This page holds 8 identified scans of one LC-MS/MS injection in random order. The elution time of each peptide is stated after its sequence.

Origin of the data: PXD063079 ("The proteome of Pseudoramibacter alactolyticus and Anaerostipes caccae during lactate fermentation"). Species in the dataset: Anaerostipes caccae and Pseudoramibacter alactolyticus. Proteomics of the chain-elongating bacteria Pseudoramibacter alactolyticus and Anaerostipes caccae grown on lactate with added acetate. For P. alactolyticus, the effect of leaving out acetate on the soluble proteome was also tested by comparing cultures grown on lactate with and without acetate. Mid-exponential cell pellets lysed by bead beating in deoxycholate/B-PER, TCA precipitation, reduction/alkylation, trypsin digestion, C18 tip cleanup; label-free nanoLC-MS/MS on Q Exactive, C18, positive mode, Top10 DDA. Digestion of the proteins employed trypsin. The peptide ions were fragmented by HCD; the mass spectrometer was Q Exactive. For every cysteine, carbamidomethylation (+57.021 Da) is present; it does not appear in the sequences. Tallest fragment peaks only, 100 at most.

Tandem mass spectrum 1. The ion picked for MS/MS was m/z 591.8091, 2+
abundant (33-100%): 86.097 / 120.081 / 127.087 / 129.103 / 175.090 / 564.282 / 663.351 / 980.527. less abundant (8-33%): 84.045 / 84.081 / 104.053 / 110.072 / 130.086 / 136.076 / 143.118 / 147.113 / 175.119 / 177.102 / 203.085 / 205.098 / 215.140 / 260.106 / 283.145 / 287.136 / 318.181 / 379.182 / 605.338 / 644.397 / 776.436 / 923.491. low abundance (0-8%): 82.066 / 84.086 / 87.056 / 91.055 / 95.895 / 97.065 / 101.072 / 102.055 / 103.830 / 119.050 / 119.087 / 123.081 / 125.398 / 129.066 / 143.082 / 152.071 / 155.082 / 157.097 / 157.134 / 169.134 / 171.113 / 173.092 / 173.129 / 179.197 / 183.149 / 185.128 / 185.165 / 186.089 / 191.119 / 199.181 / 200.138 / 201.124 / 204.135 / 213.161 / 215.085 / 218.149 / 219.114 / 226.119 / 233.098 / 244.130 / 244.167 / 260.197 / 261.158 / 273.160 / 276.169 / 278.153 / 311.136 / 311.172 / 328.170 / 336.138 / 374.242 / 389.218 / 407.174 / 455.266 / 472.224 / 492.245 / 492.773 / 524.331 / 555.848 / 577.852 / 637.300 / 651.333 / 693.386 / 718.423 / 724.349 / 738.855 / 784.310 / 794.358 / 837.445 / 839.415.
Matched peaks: 147.113 y(1) +K; 278.153 y(2) +M; 564.282 y(5) +GQT; 663.351 y(6) +V; 776.436 y(7) +L; 980.527 y(9) +GF; 203.085 b(2) +AM; 260.106 b(3) +G; 407.174 b(4) +F; 129.103 y(1)-18; 130.086 y(1)-17; 175.090 a(2); 379.182 a(4); 157.097 internal VG; 177.102 internal GF-28; 185.165 internal LV-28; 186.089 internal GQ; 205.098 internal GF; 213.161 internal LV; 261.158 internal FL; 287.136 internal GQT; 318.181 internal GFL; 336.138 internal MGF; 84.045 Q-17 immonium; 84.081 K-17 immonium; 86.097 L/I immonium; 101.072 Q immonium; 104.053 M immonium; 120.081 F immonium
Best hit: AMGFLVGQTMK
Confidence: 90%
Elution time: 36.0 minutes

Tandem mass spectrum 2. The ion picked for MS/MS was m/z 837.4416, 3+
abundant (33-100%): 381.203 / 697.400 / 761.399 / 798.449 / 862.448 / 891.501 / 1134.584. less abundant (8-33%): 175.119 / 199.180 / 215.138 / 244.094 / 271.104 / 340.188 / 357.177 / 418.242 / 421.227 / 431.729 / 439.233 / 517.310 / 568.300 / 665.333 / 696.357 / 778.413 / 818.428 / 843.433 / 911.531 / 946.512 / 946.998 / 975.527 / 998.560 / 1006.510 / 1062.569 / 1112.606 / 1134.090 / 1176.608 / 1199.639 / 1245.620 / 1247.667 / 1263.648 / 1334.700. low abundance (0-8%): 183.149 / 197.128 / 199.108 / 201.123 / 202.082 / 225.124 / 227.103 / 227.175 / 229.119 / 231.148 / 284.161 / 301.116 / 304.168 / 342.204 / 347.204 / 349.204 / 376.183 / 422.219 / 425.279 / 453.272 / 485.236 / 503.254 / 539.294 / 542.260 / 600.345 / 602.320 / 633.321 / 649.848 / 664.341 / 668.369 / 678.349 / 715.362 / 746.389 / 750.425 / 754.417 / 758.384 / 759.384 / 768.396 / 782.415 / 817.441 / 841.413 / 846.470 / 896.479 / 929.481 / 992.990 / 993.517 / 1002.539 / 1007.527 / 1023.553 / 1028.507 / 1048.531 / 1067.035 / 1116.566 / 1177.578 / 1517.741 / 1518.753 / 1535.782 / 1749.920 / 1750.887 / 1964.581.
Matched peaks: 175.119 y(1) +R; 347.204 y(3) +TA; 418.242 y(4) +A; 517.310 y(5) +V; 664.341 y(6) +M(ox); 761.399 y(7) +P; 381.203 y(7)(2+); 862.448 y(8) +T; 431.729 y(8)(2+); 975.527 y(9) +L; 1062.569 y(10) +S; 1176.608 y(11) +N; 1263.648 y(12) +S; 439.233 b(3) +KYF; 665.333 b(5) +PE; 778.413 b(6) +L; 891.501 b(7) +I; 1006.510 b(8) +D; 1134.584 b(9) +Q; 1247.667 b(10) +I; 1334.700 b(11) +S; 1535.782 b(13) +NS; 768.396 b(13)(2+); 1749.920 b(15) +LT; 600.345 y(6)-64; 697.400 y(7)-64; 349.204 y(7)-64(2+); 798.449 y(8)-64; 911.531 y(9)-64; 998.560 y(10)-64; 1112.606 y(11)-64; 1199.639 y(12)-64; 1245.620 y(12)-18; 421.227 b(3)-18; 1116.566 b(9)-18; 1518.753 b(13)-17; 759.384 b(13)-18(2+); 750.425 a(6); 197.128 internal LT-18; 199.108 internal TP; 199.180 internal LI-28; 201.123 internal IS; 202.082 internal SN; 215.138 internal LT; 227.103 internal PE; 227.175 internal LI; 229.119 internal ID; 244.094 internal DQ; 340.188 internal PEL; 342.204 internal LID; 357.177 internal IDQ; 453.272 internal PELI; 568.300 internal PELID; 696.357 internal PELIDQ
Best hit: KYFPELIDQISNSLTPM(ox)VATAR
Confidence: 99%
Elution time: 57.5 minutes

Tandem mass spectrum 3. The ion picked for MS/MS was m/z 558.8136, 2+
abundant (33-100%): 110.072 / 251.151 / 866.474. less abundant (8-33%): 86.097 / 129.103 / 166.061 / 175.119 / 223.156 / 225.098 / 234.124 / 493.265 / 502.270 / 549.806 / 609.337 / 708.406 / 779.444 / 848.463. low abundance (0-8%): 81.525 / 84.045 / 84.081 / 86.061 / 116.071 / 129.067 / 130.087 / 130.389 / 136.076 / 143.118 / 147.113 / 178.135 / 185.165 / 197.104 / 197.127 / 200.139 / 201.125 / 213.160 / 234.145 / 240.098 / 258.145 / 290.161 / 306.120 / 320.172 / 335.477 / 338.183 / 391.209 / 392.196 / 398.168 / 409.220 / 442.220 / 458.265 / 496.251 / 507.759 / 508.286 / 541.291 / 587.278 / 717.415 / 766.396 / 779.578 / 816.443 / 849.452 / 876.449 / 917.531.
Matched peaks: 175.119 y(1) +R; 496.251 y(4) +SYA; 609.337 y(5) +I; 779.444 y(7) +AV; 866.474 y(8) +S; 502.270 y(9)(2+) +H; 251.151 b(2) +LH; 338.183 b(3) +S; 409.220 b(4) +A; 508.286 b(5) +V; 708.406 b(7) +IS; 392.196 y(3)-17; 848.463 y(8)-18; 849.452 y(8)-17; 493.265 y(9)-18(2+); 320.172 b(3)-18; 391.209 b(4)-18; 223.156 a(2); 549.806 precursor-18(2+); 185.165 internal VI-28; 197.104 internal HS-28; 201.125 internal IS; 213.160 internal VI; 225.098 internal HS; 258.145 internal SAV; 86.097 L/I immonium; 110.072 H immonium; 136.076 Y immonium
Best hit: LHSAVISYAR
Confidence: 99%
Elution time: 18.4 minutes

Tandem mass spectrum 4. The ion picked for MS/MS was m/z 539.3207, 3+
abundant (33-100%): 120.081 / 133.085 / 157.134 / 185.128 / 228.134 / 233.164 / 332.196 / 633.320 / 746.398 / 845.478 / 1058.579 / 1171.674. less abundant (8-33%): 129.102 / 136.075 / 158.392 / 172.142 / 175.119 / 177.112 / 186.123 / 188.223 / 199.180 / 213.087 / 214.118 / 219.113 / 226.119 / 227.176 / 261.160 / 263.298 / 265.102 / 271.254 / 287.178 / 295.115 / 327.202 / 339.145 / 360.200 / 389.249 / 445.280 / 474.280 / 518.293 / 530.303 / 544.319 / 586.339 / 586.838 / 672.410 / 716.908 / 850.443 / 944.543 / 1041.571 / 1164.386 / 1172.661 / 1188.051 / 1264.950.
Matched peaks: 389.249 y(3) +NKK; 518.293 y(4) +E; 633.320 y(5) +D; 746.398 y(6) +L; 845.478 y(7) +V; 944.543 y(8) +V; 1058.579 y(9) +N; 1171.674 y(10) +I; 586.339 y(10)(2+); 185.128 b(2) +LA; 332.196 b(3) +F; 445.280 b(4) +I; 672.410 b(6) +IN; 129.102 y(1)-18; 1041.571 y(9)-17; 157.134 a(2); 186.123 internal NV-28; 199.180 internal II-28; 214.118 internal NV; 219.113 internal AF; 227.176 internal II; 228.134 internal IN; 233.164 internal FI-28; 261.160 internal FI; 327.202 internal INV; 120.081 F immonium; 586.838 y(10)(2+) isotope
Best hit: LAFIINVVLDENKK
Confidence: 99%
Elution time: 59.8 minutes

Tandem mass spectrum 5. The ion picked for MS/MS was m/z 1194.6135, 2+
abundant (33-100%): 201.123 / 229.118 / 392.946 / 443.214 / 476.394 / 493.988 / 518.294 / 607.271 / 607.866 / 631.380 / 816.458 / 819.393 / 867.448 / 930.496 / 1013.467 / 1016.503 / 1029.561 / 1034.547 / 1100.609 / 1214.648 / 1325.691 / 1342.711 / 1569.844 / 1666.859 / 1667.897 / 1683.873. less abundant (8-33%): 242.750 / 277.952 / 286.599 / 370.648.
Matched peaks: 518.294 y(5); 631.380 y(6) +I; 816.458 y(8) +GQ; 930.496 y(9) +N; 1029.561 y(10) +V; 1100.609 y(11) +A; 1214.648 y(12) +N; 1342.711 y(13) +Q; 1569.844 y(15) +NI; 1683.873 y(16) +N; 229.118 b(2) +DL; 443.214 b(4) +VD; 819.393 b(7) +YVN; 1325.691 y(13)-17; 1666.859 y(16)-17; 201.123 a(2)
Best hit: DLVDYVNNIQNAVNGQIGNSLK
Confidence: 99%
Elution time: 63.6 minutes

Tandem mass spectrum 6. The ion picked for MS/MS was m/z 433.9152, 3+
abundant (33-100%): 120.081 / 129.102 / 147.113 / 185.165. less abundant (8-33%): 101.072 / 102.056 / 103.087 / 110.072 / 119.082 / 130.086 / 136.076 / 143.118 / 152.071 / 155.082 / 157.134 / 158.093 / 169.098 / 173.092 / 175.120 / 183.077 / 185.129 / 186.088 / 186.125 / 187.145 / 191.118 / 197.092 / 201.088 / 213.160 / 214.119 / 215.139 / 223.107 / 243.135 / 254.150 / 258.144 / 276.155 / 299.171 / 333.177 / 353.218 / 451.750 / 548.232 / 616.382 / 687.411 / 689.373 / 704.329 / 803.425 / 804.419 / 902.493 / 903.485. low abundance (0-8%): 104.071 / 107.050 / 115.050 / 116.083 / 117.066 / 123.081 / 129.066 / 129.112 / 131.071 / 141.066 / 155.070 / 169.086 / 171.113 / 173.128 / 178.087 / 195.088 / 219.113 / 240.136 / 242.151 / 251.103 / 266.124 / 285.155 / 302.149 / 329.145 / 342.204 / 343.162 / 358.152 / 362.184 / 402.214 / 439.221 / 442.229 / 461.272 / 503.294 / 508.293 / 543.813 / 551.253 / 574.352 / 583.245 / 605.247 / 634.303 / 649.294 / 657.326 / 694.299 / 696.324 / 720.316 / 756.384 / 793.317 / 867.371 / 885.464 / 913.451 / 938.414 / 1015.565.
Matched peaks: 147.113 y(1) +K; 276.155 y(2) +E; 333.177 y(3) +G; 461.272 y(4) +K; 574.352 y(5) +L; 803.425 y(7) +ND; 402.214 y(7)(2+); 902.493 y(8) +V; 451.750 y(8)(2+); 508.293 y(9)(2+) +I; 543.813 y(10)(2+) +A; 214.119 b(2) +VN; 285.155 b(3) +A; 129.102 y(1)-18; 130.086 y(1)-17; 258.144 y(2)-18; 885.464 y(8)-17; 197.092 b(2)-17; 186.125 a(2); 299.171 internal NAI; 329.145 internal VND; 343.162 internal NDL; 442.229 internal IVND; 102.056 E immonium
Best hit: VNAIVNDLKGEK
Confidence: 99%
Elution time: 21.2 minutes

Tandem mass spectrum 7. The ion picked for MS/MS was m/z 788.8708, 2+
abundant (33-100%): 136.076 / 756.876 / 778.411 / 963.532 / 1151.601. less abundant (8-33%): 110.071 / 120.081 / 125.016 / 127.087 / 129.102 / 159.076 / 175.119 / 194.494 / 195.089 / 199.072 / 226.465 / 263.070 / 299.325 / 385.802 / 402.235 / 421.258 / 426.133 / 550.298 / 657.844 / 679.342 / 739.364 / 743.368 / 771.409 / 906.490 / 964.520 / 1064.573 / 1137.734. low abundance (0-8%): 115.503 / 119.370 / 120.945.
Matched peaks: 175.119 y(1) +R; 421.258 y(3) +VF; 550.298 y(4) +E; 679.342 y(5) +E; 778.411 y(6) +V; 963.532 y(8) +GK; 1064.573 y(9) +T; 1151.601 y(10) +S; 657.844 y(11)(2+) +Y; 263.070 b(2) +M(ox)D; 426.133 b(3) +Y; 199.072 b(2)-64; 756.876 precursor-64(2+); 159.076 internal TG; 120.081 F immonium; 136.076 Y immonium
Best hit: M(ox)DYSTGKVEEVFR
Confidence: 99%
Elution time: 26.4 minutes

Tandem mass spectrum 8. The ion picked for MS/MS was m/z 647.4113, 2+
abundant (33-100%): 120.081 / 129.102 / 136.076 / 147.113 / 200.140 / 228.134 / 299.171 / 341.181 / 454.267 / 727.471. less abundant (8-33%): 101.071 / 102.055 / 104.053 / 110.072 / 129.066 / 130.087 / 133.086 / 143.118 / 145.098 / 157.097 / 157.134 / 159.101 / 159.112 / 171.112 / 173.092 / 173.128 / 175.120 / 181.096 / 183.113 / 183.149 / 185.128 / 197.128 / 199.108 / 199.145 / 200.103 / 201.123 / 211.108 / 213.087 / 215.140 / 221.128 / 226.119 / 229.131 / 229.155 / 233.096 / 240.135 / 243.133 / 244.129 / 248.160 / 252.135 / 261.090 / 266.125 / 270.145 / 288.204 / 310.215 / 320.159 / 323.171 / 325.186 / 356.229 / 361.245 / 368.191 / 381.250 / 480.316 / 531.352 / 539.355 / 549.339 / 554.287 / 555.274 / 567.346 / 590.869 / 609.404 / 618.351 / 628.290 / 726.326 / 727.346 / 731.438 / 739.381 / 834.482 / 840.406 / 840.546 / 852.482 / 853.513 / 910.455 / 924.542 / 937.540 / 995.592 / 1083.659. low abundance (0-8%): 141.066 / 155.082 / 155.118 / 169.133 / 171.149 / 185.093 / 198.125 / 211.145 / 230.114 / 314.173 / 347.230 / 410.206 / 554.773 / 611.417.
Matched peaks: 147.113 y(1) +K; 248.160 y(2) +T; 347.230 y(3) +V; 531.352 y(5) +IA; 727.471 y(7) +PV; 840.546 y(8) +I; 1083.659 y(10) +DK; 590.869 y(11)(2+) +P; 211.145 b(2) +IP; 454.267 b(4) +DK; 567.346 b(5) +I; 129.102 y(1)-18; 130.087 y(1)-17; 549.339 b(5)-18; 183.149 a(2); 539.355 a(5); 310.215 internal IPV; 341.181 internal PDK; 381.250 internal PVIA; 480.316 internal PVIAV
Best hit: IPDKIPVIAVTK
Confidence: 99%
Elution time: 33.5 minutes